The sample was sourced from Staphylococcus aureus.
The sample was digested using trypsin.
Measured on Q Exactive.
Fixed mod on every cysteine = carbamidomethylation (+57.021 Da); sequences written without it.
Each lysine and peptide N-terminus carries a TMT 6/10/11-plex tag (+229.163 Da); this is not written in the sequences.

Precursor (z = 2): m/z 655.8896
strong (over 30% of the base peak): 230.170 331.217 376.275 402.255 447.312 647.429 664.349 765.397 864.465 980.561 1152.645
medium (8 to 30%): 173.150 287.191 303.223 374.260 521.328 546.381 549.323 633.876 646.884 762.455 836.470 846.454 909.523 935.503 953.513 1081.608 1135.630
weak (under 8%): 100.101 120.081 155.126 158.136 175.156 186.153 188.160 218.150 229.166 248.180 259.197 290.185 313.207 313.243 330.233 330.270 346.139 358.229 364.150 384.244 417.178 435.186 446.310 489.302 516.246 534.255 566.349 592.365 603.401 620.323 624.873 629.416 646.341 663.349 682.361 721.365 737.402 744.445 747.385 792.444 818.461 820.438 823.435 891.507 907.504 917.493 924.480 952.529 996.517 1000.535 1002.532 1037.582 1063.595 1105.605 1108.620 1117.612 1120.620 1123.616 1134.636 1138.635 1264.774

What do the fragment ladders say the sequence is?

The neutral mass calculated from the precursor m/z 655.8896 and charge 2+ is 1309.765 Da.

y ions in order from the C-terminus, measured from water plus a proton (19.018):
y1 376.275: +357.257 = K(+229.16)
y2 447.312: +71.037 = A
y3 546.381: +99.069 = V
y4 647.429: +101.048 = T
y5 762.455: +115.026 = D
y6 909.523: +147.068 = F
y7 980.561: +71.038 = A
From the last y ion to the whole peptide (MH+): 330.21 = T with the terminal +229.16

Reading from the N-terminal end, the b series starts at a proton (1.007):
b1 331.217: +330.210 = T with the terminal +229.16
b2 402.255: +71.038 = A
b3 549.323: +147.068 = F
b4 664.349: +115.026 = D
b5 765.397: +101.048 = T
b6 864.465: +99.068 = V
b7 935.503: +71.038 = A
Interval from the last b ion to the full peptide (MH+ less H2O): 357.26 = K(+229.16)

matched_peptide = TAFDTVAK; calculated_mass = 1309.765 Da.

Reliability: 0.99
Fragment assignments: 120.081 F immonium, 230.170 cleaved tag, 303.223 a1+, 331.217 b1+, 346.139 internal FDT-H2O, 364.150 internal FDT, 374.260 a2+, 376.275 y1+, 384.244 b2-H2O+, 402.255 b2+, 435.186 internal AFDT, 447.312 y2+, 521.328 a3+, 546.381 y3+, 549.323 b3+, 629.416 y4-H2O+, 646.341 b4-H2O+, 646.884 precursor-H2O++, 647.429 y4+, 664.349 b4+, 737.402 a5+, 744.445 y5-H2O+, 747.385 b5-H2O+, 762.455 y5+, 765.397 b5+, 836.470 a6+, 846.454 b6-H2O+, 864.465 b6+, 891.507 y6-H2O+, 907.504 a7+, 909.523 y6+, 917.493 b7-H2O+, 935.503 b7+, 980.561 y7+